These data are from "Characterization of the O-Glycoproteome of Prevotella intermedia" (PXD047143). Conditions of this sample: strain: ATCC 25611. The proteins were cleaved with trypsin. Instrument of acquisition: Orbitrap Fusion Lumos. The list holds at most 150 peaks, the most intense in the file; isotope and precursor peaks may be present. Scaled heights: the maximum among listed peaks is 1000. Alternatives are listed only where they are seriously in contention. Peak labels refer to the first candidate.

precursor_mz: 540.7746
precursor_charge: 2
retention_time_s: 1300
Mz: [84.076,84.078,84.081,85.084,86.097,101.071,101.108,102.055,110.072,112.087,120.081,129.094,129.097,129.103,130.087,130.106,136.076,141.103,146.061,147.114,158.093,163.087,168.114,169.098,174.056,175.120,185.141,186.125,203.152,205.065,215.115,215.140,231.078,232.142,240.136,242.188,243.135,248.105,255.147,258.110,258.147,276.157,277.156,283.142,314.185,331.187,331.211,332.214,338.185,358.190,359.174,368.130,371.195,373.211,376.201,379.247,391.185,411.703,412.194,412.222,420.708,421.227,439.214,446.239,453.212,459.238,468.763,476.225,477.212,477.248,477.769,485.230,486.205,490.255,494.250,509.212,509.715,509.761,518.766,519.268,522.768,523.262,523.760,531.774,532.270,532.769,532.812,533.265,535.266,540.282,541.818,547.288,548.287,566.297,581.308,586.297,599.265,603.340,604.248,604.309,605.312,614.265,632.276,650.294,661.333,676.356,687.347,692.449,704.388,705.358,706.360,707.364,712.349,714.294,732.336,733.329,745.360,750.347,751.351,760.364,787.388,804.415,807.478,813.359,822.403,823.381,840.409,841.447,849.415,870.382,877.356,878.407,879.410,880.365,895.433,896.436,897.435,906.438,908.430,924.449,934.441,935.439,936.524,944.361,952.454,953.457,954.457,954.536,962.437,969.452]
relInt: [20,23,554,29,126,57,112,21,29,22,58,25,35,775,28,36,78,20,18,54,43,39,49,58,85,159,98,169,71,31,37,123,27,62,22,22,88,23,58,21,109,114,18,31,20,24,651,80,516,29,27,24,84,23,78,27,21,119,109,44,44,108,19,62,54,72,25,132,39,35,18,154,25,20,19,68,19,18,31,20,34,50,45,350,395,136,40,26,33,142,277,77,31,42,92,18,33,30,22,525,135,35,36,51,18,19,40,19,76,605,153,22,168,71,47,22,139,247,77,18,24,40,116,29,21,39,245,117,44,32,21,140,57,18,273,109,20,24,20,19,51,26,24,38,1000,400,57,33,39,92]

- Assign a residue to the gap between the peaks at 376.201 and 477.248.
  The residue matching the gap of 101.047 is threonine (T), residue mass 101.048.

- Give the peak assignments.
  y1 at 175.120 | y2 at 232.142 | y3 at 331.211 | y4 at 446.239 | y5 at 547.288 | y6 at 604.309 | y7 at 705.358 | y8 at 895.433 | y9 at 952.454 | b2 at 186.125 | b3 at 376.201 | b4 at 477.248 | b7 at 750.347 | b8 at 849.415 | b9 at 906.438 | y1-NH3 at 158.093 | y2-NH3 at 215.115 | y3-NH3 at 314.185 | y6-H2O at 586.297 | y7-H2O at 687.347 | y8-NH3 at 878.407 | y8-H2O^2+ at 439.214 | y9-H2O at 934.441 | b2-H2O at 168.114 | b2-NH3 at 169.098 | b3-H2O at 358.190 | b3-NH3 at 359.174 | b4-H2O at 459.238 | b7-H2O at 732.336 | a1 at 101.108 | prec-H2O^2+ at 531.774 | prec-NH3^2+ at 532.270 | GW[Trp->Kynurenin] internal at 248.105 | Imm-K-NH3 at 84.081 | Imm-R-NH3 at 112.087 | Imm-K-NH3 iso1 at 85.084 | y3 iso1 at 332.214 | prec-NH3^2+ iso1 at 532.769 | y5 iso1 at 548.287 | y6 iso1 at 605.312 | y7 iso1 at 706.360 | y7 iso2 at 707.364 | b7 iso1 at 751.351 | y8-NH3 iso1 at 879.410 | y8 iso1 at 896.436 | y8 iso2 at 897.435 | y9-H2O iso1 at 935.439 | y9 iso1 at 953.457 | y9 iso2 at 954.457

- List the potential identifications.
  1. KGW[Trp->Kynurenin]TGTDVGR: very likely

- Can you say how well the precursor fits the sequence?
  The calculated value is m/z 540.7753, and the resulting error is -1.2 ppm.

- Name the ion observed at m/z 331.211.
  m/z 331.211 corresponds to y3, i.e. the last 3 residues (VGR), charge 1+.